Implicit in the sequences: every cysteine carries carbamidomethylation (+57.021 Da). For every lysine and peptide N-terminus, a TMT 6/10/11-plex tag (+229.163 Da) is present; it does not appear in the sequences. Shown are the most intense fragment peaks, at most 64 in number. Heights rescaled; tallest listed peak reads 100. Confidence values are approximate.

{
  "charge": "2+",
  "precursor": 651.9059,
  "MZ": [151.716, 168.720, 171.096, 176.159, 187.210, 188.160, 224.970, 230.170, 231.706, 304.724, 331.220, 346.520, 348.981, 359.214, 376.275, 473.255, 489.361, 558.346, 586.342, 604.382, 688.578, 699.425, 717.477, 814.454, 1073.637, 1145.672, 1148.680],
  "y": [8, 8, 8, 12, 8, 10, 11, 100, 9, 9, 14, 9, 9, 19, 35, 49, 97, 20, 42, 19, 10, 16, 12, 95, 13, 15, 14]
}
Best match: ENLIDLK
Probability: 0.99
Mods: only the fixed ones; Molecular formula: C53[13C]8H105N11[15N]2O17; Mass error: +0.9 ppm; Share of listed intensity explained: 77%; Bond coverage: 6 of 6; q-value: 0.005
Fragment annotation:
230.17 intact tag
331.22 a1
359.21 b1
376.28 y1
473.26 b2
489.36 y2
558.35 a3
586.34 b3
604.38 y3
699.43 b4
717.48 y4
814.45 b5

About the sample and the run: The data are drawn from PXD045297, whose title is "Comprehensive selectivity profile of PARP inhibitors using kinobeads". Taxon: Homo sapiens. The sample: material: lysate mix of HEK293, K-562, HepG2 cells and placenta; method: kinobeads pull-down, TMT labelled. Peptides were generated by digestion with trypsin.